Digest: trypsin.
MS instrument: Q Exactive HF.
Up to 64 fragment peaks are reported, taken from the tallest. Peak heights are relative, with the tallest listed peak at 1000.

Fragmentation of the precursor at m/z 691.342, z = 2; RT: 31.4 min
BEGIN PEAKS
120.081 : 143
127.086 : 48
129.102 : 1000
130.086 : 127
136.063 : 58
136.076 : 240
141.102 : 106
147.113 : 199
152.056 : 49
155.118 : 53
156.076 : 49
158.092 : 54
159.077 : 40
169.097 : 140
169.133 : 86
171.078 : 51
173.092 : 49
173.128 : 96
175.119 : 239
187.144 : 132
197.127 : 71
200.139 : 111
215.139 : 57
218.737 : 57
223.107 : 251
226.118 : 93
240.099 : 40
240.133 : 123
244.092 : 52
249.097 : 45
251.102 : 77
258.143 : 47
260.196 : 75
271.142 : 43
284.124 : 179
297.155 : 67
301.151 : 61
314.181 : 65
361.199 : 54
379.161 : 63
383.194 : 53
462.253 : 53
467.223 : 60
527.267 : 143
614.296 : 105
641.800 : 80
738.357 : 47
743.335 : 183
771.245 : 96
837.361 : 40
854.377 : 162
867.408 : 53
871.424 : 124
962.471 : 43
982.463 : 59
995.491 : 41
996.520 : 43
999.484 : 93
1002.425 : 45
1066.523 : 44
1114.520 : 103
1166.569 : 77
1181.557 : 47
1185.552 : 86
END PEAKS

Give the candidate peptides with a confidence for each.
VPADQKEFYER (prob. 99%)

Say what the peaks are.
  175.119 y1
  467.223 y3
  614.296 y4
  743.335 y5
  871.424 y6
  999.484 y7
  1114.520 y8
  1185.552 y9
  641.800 y10(2+)
  197.127 b2
  383.194 b4
  158.092 y1-NH3
  982.463 y7-NH3
  169.133 a2
  284.124 internal PAD
  120.081 imm(F)
  136.076 imm(Y)